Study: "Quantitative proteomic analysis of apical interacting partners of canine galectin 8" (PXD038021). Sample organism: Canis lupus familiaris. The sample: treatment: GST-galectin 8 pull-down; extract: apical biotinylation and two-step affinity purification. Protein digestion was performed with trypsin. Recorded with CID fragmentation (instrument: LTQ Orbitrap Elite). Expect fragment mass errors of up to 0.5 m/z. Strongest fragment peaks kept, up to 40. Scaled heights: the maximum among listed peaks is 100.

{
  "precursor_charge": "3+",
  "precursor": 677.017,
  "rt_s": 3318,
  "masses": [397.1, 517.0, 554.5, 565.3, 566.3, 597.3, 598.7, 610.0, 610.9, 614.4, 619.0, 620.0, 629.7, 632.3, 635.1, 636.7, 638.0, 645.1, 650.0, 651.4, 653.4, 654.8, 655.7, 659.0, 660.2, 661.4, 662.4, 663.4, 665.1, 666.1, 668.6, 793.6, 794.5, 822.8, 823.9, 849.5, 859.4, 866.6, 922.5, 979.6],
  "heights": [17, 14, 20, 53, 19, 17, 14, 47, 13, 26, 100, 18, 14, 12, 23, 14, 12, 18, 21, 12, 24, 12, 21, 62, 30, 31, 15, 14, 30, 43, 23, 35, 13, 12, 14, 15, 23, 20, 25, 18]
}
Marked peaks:
mz,ion
554.5,b10++
565.3,y5
566.3,y5 M+1
610.0,b11-H2O++
619.0,b11++
793.6,y7
794.5,y7 M+1
849.5,b8-NH3
866.6,b8
922.5,y8
979.6,b9
Likeliest peptide: ELSLHTNALQELDGSVFR
Reliability: strong, 90%
Also possible: none
PTMs: none | Chemical formula: C88H141N25O30 | Theoretical neutral mass: 2028.0276 Da | Explained intensity: 38% | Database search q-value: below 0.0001 | Order taken from the database: E1-A8, L12-D13, G14-R18